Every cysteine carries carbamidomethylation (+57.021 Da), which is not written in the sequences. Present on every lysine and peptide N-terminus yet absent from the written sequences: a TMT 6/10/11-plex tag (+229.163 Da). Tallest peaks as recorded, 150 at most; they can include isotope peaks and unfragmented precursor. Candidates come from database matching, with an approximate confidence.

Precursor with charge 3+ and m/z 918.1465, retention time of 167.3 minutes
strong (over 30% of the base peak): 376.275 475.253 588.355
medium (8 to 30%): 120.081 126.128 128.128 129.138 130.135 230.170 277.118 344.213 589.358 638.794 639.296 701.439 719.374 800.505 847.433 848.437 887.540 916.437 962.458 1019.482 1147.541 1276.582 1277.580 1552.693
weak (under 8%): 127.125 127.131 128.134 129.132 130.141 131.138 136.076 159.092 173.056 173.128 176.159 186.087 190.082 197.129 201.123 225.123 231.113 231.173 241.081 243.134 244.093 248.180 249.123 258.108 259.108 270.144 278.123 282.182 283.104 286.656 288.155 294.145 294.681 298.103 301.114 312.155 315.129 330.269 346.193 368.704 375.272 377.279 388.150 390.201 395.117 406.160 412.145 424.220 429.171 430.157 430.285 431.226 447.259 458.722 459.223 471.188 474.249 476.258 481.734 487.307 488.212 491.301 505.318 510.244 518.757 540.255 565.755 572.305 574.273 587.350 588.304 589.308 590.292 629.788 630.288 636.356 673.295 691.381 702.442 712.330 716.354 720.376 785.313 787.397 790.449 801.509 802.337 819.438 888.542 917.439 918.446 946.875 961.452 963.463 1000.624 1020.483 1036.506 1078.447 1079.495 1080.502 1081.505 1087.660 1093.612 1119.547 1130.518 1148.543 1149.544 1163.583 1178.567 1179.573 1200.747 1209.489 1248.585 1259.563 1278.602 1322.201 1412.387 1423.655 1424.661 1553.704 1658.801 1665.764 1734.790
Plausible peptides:
* NMPFQDGQEFELSISVLPDK	0.99
Mods: only the fixed ones
Calculated mass: 2751.4195 Da
Error: -0.7 ppm
Matched intensity: 80%
Cleavages seen: 19 of 19
From protein: Galectin-10 (CLC, Q05315)
Protein positions: 80-99
Stretches of unproven order: none
Explained peaks: 376.275 -> y1; 491.301 -> y2; 588.355 -> y3; 294.681 -> y3^2+; 701.439 -> y4; 800.505 -> y5; 887.540 -> y6; 1000.624 -> y7; 1087.660 -> y8; 1200.747 -> y9; 344.213 -> b1; 475.253 -> b2; 572.305 -> b3; 719.374 -> b4; 847.433 -> b5; 962.458 -> b6; 1019.482 -> b7; 1147.541 -> b8; 1276.582 -> b9; 1423.655 -> b10; 1552.693 -> b11; 1665.764 -> b12; 1130.518 -> b8-NH3; 1259.563 -> b9-NH3; 1734.790 -> b13-H2O; 447.259 -> a2; 691.381 -> a4; 819.438 -> a5; 1119.547 -> a8; 1248.585 -> a9; 173.056 -> DG internal; 173.128 -> LS-CO internal; 186.087 -> GQ internal; 201.123 -> LS internal; 225.123 -> EL-H2O internal; 243.134 -> EL internal; 244.093 -> QD internal; 249.123 -> EF-CO internal; 258.108 -> QE internal; 259.108 -> EF-H2O internal; 270.144 -> SIS-H2O internal; 277.118 -> EF internal; 288.155 -> SIS internal; 301.114 -> QDG internal; 315.129 -> GQE internal; 388.150 -> EFE-H2O internal; 390.201 -> FEL internal; 406.160 -> EFE internal; 429.171 -> QDGQ internal; 430.157 -> DGQE internal; 488.212 -> PFQD internal; 673.295 -> PFQDGQ internal; 120.081 -> F immonium; 230.170 -> cleaved tag; 126.128 -> tag reporter; 127.125 -> tag reporter; 127.131 -> tag reporter; 128.128 -> tag reporter; 128.134 -> tag reporter; 129.132 -> tag reporter; 129.138 -> tag reporter; 130.135 -> tag reporter; 130.141 -> tag reporter; 131.138 -> tag reporter; 231.173 -> cleaved tag iso1; 278.123 -> EF internal iso1; 377.279 -> y1 iso1; 476.258 -> b2 iso1; 589.358 -> y3 iso1; 702.442 -> y4 iso1; 720.376 -> b4 iso1; 801.509 -> y5 iso1; 848.437 -> b5 iso1; 888.542 -> y6 iso1; 963.463 -> b6 iso1; 1020.483 -> b7 iso1; 1148.543 -> b8 iso1; 1149.544 -> b8 iso2; 1277.580 -> b9 iso1; 1424.661 -> b10 iso1; 1553.704 -> b11 iso1

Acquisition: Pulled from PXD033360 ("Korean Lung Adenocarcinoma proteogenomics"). The sample material stems from Homo sapiens. Sample details: material: lung tissue; clinical group: never-smoker lung adenocarcinoma without EGFR or ALK alteration; extract: tryptic peptides, high-pH reversed-phase fraction, global proteome; fraction: 12. Digestion enzyme: trypsin. How were the spectra acquired? On Q Exactive, using HCD.